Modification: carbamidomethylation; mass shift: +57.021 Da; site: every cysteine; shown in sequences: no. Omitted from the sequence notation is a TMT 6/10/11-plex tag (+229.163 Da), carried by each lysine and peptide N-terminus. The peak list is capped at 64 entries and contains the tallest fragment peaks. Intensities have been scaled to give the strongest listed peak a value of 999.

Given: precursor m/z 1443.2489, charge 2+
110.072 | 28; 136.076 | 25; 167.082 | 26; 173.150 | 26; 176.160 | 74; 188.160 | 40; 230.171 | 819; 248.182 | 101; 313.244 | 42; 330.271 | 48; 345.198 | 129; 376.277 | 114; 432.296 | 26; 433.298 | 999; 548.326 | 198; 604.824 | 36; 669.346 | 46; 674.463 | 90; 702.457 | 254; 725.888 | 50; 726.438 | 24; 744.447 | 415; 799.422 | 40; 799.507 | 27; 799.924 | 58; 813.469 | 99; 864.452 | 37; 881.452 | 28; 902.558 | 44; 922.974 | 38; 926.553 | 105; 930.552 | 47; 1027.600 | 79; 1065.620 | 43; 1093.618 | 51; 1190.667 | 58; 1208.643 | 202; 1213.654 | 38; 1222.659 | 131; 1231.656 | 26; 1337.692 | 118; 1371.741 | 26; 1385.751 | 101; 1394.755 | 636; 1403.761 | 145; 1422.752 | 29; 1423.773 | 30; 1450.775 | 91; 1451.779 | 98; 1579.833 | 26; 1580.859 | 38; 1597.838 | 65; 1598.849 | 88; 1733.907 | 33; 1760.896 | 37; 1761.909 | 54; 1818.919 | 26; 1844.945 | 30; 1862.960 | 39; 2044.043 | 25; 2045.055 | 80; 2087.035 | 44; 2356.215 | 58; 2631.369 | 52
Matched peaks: immonium Y 136.076, whole tag 230.171, b(1) 345.198, y(1) 376.277, y(2) 433.298, y(3) 548.326, a(2) 674.463, b(2) 702.457, y(5)-H2O 726.438, y(5) 744.447, b(9)++ 799.422, b(3) 799.507, b(9)++ isotope 799.924, y(6)-H3PO4 813.469, a(4) 902.558, y(7)-H3PO4 926.553, b(4) 930.552, y(8)-H3PO4 1027.600, a(5) 1065.620, b(5) 1093.618, y(9)-H3PO4 1190.667, b(6) 1208.643, b(7) 1337.692, b(8) 1450.775, b(8) isotope 1451.779, b(9)-H2O 1579.833, b(9) 1597.838, b(9) isotope 1598.849, b(10) 1760.896, b(10) isotope 1761.909, b(13)-H3PO4 2044.043
Leading candidate: DKPMYDEIFYTLS(+79.97)PVDGK, probability 0.99
Error: +8.8 ppm
Cleavages seen: 14 of 17
Protein's organism: Mus musculus
Observed mass: 2884.483 Da

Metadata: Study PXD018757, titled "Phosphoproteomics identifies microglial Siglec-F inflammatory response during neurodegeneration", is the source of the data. Origin (species): Mus musculus. Recorded for this sample: method: TMT labelled, phosphopeptide enrichment, LC-MS/MS. The proteins had been digested by trypsin. Spectra were acquired by HCD fragmentation.